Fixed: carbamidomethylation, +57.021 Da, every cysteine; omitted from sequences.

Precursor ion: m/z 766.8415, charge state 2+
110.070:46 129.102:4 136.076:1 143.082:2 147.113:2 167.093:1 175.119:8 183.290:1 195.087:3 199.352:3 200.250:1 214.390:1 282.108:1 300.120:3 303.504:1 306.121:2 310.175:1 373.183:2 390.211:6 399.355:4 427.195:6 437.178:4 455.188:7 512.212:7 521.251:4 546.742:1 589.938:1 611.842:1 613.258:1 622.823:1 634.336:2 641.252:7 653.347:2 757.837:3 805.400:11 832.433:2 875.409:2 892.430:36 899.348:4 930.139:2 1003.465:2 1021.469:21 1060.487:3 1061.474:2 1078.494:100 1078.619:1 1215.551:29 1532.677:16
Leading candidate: [+42.0106]-SSTHGESGNLMSQR - secure
Modified residues: acetylation on the N-terminus; Precursor mass error: -0.0 ppm; Matched intensity: 90%; Protein match: Lysine--tRNA ligase (A0A3Q0KK01); Position in protein: 2-15; Organism: Schistosoma mansoni; Observed mass: 1531.668 Da; Stretches of unproven order: S1-T3, G8-N9, S12-Q13
Identified fragments: 110.070 -> imm(H) | 167.093 -> HG-CO internal | 175.119 -> y1 | 195.087 -> HG internal | 300.120 -> b3-H2O | 373.183 -> y3-NH3 | 390.211 -> y3 | 427.195 -> a4 | 437.178 -> b4-H2O | 455.188 -> b4 | 512.212 -> b5 | 521.251 -> y4 | 613.258 -> a6 | 634.336 -> y5 | 641.252 -> b6 | 757.837 -> precursor-H2O 2+ | 805.400 -> y7 | 875.409 -> y8-NH3 | 892.430 -> y8 | 899.348 -> b9 | 1003.465 -> y9-H2O | 1021.469 -> y9 | 1060.487 -> y10-H2O | 1061.474 -> y10-NH3 | 1078.494 -> y10 | 1215.551 -> y11 | 1532.677 -> precursor

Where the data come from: Sample source (organism): Schistosoma mansoni. Sample details: material: esophageal fragment; time: adult, 45 days after mouse infection. Protein digestion was performed with trypsin.